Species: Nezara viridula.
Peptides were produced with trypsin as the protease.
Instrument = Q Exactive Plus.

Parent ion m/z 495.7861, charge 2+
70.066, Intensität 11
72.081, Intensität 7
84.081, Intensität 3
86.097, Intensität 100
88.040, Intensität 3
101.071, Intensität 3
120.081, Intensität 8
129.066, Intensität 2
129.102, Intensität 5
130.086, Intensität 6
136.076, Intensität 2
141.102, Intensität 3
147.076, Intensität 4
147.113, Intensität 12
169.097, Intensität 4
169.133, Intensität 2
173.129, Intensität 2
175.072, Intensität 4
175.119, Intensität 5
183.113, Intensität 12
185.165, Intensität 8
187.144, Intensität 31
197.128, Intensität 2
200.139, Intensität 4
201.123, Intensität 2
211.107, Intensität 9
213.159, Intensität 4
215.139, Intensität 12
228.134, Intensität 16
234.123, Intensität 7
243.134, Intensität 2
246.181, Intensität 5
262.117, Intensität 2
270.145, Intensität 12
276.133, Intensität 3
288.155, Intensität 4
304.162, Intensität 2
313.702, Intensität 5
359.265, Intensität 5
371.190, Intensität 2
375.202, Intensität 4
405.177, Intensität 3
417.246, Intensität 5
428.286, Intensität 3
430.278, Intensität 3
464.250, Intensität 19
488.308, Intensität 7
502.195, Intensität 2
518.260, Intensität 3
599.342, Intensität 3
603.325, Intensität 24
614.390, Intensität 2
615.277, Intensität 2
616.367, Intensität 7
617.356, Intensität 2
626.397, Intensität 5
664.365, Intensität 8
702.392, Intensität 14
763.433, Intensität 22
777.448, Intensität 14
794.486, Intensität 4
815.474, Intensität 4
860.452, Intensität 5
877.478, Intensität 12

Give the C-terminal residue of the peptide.
That is lysine (K).

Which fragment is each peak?
immonium V = 72.081 | immonium K-NH3 = 84.081 | immonium L/I = 86.097 | immonium Q = 101.071 | immonium F = 120.081 | y(1)-H2O+ = 129.102 | y(1)-NH3+ = 130.086 | y(1)+ = 147.113 | internal LV-CO = 185.165 | a(2)+ = 200.139 | b(2)-NH3+ = 211.107 | internal LV = 213.159 | internal EL-CO = 215.139 | b(2)+ = 228.134 | internal NF-CO = 234.123 | internal EL = 243.134 | y(2)+ = 246.181 | internal NF = 262.117 | internal FQ = 276.133 | y(3)+ = 359.265 | internal QEL = 371.190 | b(3)+ = 375.202 | internal FQE = 405.177 | y(4)+ = 488.308 | internal FQEL = 518.260 | y(5)-NH3+ = 599.342 | b(5)-NH3+ = 615.277 | y(5)+ = 616.367 | y(6)+ = 763.433 | y(7)-NH3+ = 860.452 | y(7)+ = 877.478

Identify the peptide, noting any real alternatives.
{"LNFQELVK": 0.99}

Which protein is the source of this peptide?
GDP-mannose 4,6-dehydratase (NEZAVI_LOCUS1886, A0A9P0GYD9), residues 336 to 343.

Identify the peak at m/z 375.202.
m/z 375.202 = b(3)+; the first 3 residues (LNF), charge 1+.

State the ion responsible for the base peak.
What appears at m/z 86.097 is immonium L/I, namely the immonium ion of leucine or isoleucine.

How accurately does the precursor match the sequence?
By calculation the m/z is 495.7846, which means an error of +3.1 ppm.